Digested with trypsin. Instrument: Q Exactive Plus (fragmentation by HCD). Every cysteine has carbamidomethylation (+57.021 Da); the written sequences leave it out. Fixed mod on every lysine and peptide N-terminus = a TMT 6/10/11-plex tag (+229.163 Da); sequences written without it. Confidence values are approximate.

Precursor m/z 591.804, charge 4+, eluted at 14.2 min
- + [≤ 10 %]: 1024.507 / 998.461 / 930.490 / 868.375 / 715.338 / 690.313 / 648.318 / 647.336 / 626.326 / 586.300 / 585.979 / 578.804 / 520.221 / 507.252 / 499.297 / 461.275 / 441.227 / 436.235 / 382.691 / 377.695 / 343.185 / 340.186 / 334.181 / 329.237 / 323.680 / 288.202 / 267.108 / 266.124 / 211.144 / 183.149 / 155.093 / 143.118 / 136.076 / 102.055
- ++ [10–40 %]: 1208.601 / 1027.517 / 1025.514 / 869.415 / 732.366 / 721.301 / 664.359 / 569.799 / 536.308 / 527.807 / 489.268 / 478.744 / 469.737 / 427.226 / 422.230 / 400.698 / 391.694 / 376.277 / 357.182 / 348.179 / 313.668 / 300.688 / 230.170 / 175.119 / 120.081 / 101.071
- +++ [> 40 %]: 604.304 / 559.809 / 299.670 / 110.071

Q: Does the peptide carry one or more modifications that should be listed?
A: No.

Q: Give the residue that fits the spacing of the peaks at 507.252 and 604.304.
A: Delta = 97.052; match: proline (P) (residue mass 97.053).

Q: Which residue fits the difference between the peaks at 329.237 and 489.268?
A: Difference 160.031, in line with cysteine (C) with carbamidomethylation (residue mass 160.031).

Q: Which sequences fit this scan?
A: VCHSSVGISPLEHQPSSGTR
Match confidence: near certain, 99%
Not ruled out: none found

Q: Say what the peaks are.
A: 175.119 = y1, 507.252 = y5, 604.304 = y6, 732.366 = y7, 869.415 = y8, 998.461 = y9, 1208.601 = y11, 648.318 = y12^2, 329.237 = b1, 489.268 = b2, 626.326 = b3, 313.668 = b3^2, 357.182 = b4^2, 400.698 = b5^2, 478.744 = b7^2, 578.804 = b9^2, 715.338 = y7-NH3, 348.179 = b4-H2O^2, 391.694 = b5-H2O^2, 441.227 = b6-H2O^2, 469.737 = b7-H2O^2, 569.799 = b9-H2O^2, 461.275 = a2, 183.149 = int(PL-CO), 211.144 = int(PL), 266.124 = int(HQ), 267.108 = int(EH), 340.186 = int(PLE), 101.071 = immonium Q, 102.055 = immonium E, 110.071 = immonium H, 230.170 = intact tag

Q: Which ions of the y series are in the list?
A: y1, y5, y6, y7, y8, y9, y11 and y12.

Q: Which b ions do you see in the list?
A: b1, b2, b3, b4, b5, b7 and b9.